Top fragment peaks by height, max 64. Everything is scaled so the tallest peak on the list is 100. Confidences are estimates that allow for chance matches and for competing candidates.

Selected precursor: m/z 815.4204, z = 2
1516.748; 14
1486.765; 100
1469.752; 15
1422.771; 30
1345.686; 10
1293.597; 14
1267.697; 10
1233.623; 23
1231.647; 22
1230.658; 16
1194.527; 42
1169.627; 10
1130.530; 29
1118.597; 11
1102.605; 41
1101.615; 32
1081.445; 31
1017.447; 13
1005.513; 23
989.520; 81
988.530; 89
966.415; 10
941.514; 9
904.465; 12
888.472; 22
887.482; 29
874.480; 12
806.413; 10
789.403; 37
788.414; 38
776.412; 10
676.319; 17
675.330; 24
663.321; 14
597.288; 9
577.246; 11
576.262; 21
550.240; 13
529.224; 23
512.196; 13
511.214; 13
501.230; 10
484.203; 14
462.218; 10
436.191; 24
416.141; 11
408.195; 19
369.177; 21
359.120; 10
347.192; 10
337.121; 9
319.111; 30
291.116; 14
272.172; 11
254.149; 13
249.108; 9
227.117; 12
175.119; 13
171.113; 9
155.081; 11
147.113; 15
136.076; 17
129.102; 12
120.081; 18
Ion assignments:
y1-18	129.102
y1	147.113
b2	171.113
y3	347.192
internal NN(deam)E	359.120
internal GNN(deam)E	416.141
y4	462.218
a5	501.230
b5-18	511.214
b5-17	512.196
b5	529.224
y5	576.262
y6	675.330
y7	788.414
parent-18^2	806.413
y8	887.482
y9	988.530
y10	1101.615
y11	1230.658
y12	1345.686
y14	1516.748
Likeliest peptide: IGNN(deam)EITVLVNDAEK - 80% or IGN(deam)NEITVLVNDAEK - 15%
The site of the modification is ambiguous.
Protein: ATP synthase epsilon chain, chloroplastic (atpE, Q3C1J6)

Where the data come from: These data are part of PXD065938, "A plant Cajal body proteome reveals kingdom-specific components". Sample organism: Nicotiana benthamiana. Sample details: material: leaf nuclear fractions and isolated Cajal bodies; extract: fluorescence-activated sorted nuclei and particles, crosslink reversed; method: label-free, Orbitrap Exploris 480, top20 HCD; pooled peak list. Digestion: trypsin. Fragment peaks have been charge-reduced to 1+ wherever their charge could be determined.